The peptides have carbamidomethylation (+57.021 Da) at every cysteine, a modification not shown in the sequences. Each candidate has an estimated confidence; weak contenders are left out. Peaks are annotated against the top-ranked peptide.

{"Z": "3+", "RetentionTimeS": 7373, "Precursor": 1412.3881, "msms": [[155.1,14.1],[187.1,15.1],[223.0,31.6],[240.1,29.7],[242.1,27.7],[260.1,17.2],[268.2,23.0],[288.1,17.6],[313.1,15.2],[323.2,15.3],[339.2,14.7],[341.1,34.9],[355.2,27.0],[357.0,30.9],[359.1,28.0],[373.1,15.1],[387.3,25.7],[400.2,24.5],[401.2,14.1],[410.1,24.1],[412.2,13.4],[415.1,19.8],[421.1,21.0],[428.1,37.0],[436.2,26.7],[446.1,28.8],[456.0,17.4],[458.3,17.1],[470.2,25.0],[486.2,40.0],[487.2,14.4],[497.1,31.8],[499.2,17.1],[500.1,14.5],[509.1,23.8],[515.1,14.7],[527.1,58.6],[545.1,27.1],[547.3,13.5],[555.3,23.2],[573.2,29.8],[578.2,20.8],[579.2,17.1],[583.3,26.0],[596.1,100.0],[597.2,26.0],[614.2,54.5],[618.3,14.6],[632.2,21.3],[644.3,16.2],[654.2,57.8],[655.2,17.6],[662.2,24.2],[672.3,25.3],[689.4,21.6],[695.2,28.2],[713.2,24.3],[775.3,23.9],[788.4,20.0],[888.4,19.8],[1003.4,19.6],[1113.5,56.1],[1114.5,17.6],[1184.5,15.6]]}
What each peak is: 400.2: y3, 547.3: y4, 618.3: y5, 689.4: y6, 788.4: y7, 1113.5: y10, 1184.5: y11, 187.1: b2, 359.1: b4, 446.1: b5, 545.1: b6, 632.2: b7, 672.3: y6-NH3, 341.1: b4-H2O, 428.1: b5-H2O, 527.1: b6-H2O, 614.2: b7-H2O, 713.2: b8-H2O, 1114.5: y10 isotope
Possible identities:
- ADDGSVSVPGIFASVPYCIQLLDGPYVETAPEVVAAFRPK	0.90
Formula: C193H296N46O59S; Theoretical neutral mass: 4234.1296 Da; Mass error: +3.0 ppm; Intensity explained: 33%; Cleavages seen: 12 of 39; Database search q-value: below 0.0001; Neutral mass: 4234.142 Da; Order not shown by the fragments: A1-D2, D3-G4, V8-T29, P31-V33, R38-K40

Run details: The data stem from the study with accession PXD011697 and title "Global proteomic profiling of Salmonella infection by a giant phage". The sample material stems from Salmonella phage SPN3US. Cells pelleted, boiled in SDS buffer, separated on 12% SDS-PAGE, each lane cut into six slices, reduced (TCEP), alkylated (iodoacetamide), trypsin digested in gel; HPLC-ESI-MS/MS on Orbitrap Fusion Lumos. Sample details: material: cells; medium: M9CA medium with glucose. Proteins were cut into peptides with trypsin. For these measurements the instrument was Orbitrap Fusion Lumos. Fragment m/z values are accurate only to about 0.5.